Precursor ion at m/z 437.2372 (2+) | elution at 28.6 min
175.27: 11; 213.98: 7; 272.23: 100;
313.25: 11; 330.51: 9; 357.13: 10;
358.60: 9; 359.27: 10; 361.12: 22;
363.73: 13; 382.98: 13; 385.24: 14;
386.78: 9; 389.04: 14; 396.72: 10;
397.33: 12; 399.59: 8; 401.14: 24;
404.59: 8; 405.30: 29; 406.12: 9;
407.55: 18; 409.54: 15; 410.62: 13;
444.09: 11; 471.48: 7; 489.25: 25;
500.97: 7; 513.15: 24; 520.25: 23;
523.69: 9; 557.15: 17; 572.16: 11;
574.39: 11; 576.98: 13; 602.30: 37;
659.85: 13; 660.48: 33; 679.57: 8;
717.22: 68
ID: [Carbamidomethyl]-VGM[Oxidation]QIPR, 90%
Mods: carbamidomethylation on the N-terminus and oxidation on M3; Calculated mass: 872.4538 Da; Backbone bonds with an ion: 6 of 6; Observed mass: 872.460 Da
Peak annotations:
* 272.23 = y2
* 717.22 = y6
* 602.30 = b5
* 660.48 = y5
* 489.25 = b4
* 513.15 = y4
* 361.12 = b3
* 385.24 = y3
* 175.27 = y1
* 359.27 = y6²⁺
* 213.98 = b2

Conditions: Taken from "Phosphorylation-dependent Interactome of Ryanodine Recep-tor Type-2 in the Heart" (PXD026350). The sample was prepared from Mus musculus. Recorded for this sample: material: heart ventricle lysate. The protein sample was treated with trypsin for digestion. Fragmentation by CID; spectra measured on LTQ Orbitrap Discovery. Expect fragment mass errors of up to 0.5 m/z.